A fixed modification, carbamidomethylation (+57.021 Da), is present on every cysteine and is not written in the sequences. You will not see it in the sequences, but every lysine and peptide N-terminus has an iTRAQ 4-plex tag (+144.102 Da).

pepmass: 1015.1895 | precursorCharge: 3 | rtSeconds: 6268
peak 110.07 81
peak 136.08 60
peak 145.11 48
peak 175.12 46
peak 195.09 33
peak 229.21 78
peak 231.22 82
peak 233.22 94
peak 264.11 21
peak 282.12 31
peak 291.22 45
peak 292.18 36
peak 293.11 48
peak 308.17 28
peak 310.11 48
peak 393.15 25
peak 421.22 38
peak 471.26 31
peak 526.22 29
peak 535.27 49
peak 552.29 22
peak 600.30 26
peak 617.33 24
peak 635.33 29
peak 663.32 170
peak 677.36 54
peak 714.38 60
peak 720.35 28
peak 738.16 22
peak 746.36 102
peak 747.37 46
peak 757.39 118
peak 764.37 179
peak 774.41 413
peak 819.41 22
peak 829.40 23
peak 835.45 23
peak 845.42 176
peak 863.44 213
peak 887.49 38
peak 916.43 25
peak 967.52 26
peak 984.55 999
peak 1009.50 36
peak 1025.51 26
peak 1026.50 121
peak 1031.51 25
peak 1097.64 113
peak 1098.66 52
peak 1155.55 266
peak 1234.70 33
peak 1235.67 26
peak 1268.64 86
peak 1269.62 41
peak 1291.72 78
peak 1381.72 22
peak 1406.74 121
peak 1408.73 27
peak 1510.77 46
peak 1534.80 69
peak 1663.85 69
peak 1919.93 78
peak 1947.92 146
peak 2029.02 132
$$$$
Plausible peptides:
1) FEGGQTVYELLEQNGHLPLPPYIER	0.99
Elemental formula: C137[13C]3H211N34[15N]O41 | Calculated mass: 3042.5573 Da | Backbone bonds with an ion: 19 of 24 | Protein match: S-adenosylmethionine:tRNA ribosyltransferase-isomerase (queA, Q5FAH3) | Position in protein: 128-152 | Protein's organism: Neisseria gonorrhoeae | Neutral mass: 3042.547 Da
Identified fragments:
y8	984.55
y6	774.41
b9	1155.55
b7	863.44
b6	764.37
b7-H2O	845.42
b5	663.32
b8	1026.50
y6-NH3	757.39
y9	1097.64
b6-H2O	746.36
b10	1268.64
H immonium	110.07
y11	1291.72
Y immonium	136.08
y5	677.36
b4	535.27
tag ion	145.11
internal YE	293.11
y1	175.12
b12	1510.77
y7	887.49
b2	421.22
b1	292.18
internal GH	195.09
y10	1234.70
internal LPPY	471.26
a5	635.33
internal GHL	308.17
internal PPYIE	600.30
y8-NH3	967.52
b11	1381.72

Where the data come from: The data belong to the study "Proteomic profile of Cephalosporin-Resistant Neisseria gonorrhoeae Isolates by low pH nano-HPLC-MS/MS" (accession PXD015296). Taxon: Neisseria gonorrhoeae. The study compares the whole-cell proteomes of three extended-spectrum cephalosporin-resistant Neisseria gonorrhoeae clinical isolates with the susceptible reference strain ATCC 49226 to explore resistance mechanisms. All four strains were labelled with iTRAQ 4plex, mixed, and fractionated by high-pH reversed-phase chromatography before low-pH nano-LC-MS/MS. Peptides were produced with trypsin as the protease. Mass spectrometer used: Q Exactive.